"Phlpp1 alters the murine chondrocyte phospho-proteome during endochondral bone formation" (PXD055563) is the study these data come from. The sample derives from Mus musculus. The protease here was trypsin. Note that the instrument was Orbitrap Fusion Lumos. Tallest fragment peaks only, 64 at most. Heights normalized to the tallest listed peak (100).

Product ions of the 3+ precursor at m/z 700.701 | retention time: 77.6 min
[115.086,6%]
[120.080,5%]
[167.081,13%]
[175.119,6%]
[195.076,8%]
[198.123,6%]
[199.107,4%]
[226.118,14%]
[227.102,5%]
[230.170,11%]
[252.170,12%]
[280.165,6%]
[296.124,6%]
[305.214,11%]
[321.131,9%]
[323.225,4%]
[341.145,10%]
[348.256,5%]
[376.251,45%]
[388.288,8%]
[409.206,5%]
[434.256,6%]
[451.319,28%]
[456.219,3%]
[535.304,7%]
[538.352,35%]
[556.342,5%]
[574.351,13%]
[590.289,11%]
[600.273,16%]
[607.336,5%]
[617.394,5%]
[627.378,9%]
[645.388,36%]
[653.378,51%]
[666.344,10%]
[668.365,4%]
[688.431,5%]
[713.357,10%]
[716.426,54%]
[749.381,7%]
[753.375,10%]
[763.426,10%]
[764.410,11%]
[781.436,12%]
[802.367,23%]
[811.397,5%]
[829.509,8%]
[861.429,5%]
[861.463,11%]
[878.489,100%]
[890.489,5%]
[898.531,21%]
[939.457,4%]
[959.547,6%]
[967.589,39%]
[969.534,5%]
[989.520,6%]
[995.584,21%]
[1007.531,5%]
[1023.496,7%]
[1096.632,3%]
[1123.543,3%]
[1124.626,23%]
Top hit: (+304.21)-APTAALS(+79.97)PEPQDSK(+304.21), secure
Modified residues: a TMTpro tag on the N-terminus, phosphorylation on S7 and a TMTpro tag on K14; Chemical formula: C76[13C]14H149N18[15N]4O32P; Share of listed intensity explained: 66%; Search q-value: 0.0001; Observed mass: 2099.081 Da; Order not fixed by the main ion series: P2-T3, S7-P8
Labelled peaks:
878.489,y5
716.426,b5
653.378,y3
376.251,b1
645.388,b4
538.352,y2
451.319,y1
1124.626,b9-H3PO4
995.584,b8-H3PO4
898.531,b7-H3PO4
226.118,internal-PQ
574.351,b3
781.436,y4
861.463,y5-NH3
764.410,y4-NH3
305.214,tag ion
341.145,internal-PQD
763.426,y4-H2O
627.378,b4-H2O
829.509,b6
989.520,y6-H2O
198.123,internal-PQ-CO
617.394,a4
348.256,a1
1007.531,y6
227.102,internal-PE
688.431,a5
556.342,b3-H2O
199.107,internal-PT